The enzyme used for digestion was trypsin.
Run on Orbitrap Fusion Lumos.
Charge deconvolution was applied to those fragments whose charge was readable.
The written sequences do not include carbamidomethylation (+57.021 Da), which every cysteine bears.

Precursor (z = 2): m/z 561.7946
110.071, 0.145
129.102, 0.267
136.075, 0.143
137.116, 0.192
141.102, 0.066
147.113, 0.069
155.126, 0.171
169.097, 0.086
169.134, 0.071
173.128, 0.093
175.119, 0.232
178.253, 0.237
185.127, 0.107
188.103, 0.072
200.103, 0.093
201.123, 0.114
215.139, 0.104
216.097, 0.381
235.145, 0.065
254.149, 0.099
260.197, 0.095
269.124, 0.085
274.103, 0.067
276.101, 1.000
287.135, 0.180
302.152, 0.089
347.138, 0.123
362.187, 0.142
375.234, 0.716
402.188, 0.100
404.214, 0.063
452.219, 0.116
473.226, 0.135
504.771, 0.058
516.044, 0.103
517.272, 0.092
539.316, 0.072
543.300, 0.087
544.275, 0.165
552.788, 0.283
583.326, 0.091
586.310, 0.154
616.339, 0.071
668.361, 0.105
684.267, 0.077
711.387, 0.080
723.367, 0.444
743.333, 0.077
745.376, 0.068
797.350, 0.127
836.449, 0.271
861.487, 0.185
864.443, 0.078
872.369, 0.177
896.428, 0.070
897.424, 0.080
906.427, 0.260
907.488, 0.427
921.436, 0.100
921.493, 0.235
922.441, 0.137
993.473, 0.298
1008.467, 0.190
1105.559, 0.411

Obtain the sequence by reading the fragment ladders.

The precursor appears at m/z 561.7946 with charge 2+; its neutral mass is 1121.575 Da.

Start at 19.018 (water plus a proton) and follow the y series from the C-terminus:
y1 155.126: +136.108 = K(+8.01)
y3 402.188: +247.062 = a gap, perhaps C(+57.02) + S
y4 473.226: +71.038 = A
y5 586.310: +113.084 = L/I
y6 723.367: +137.057 = H
y7 836.449: +113.082 = L/I
y8 907.488: +71.039 = A
Between the last y ion and the whole peptide (MH+): 215.09 = a gap, perhaps N + T, or Q + S

b ladder from the N-terminus, baseline proton = 1.007:
b2 216.097: +215.090 = a gap, perhaps N + T, or Q + S
b3 287.135: +71.038 = A

Together the steps give [gap 215.090]ALHLA[gap 247.062]K(+8), with each open stretch written as its mass. Each L may be isoleucine.

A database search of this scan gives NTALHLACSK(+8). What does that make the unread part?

NT accounts for the 215.090 gap (calc. 215.091).
C(cam)S accounts for the 247.062 gap (calc. 247.063).
Whole peptide: calculated 1121.574 Da, measured 1121.575.

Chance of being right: 0.99
Peak assignments:
ion	m/z
H immonium	110.071
y1-H2O	137.116
y1	155.126
a2	188.103
b2	216.097
b3-H2O	269.124
b3	287.135
y6(2+)	362.187
y3	402.188
y4	473.226
y9(2+)	504.771
parent-H2O(2+)	552.788
y5	586.310
y6	723.367
y7	836.449
y8	907.488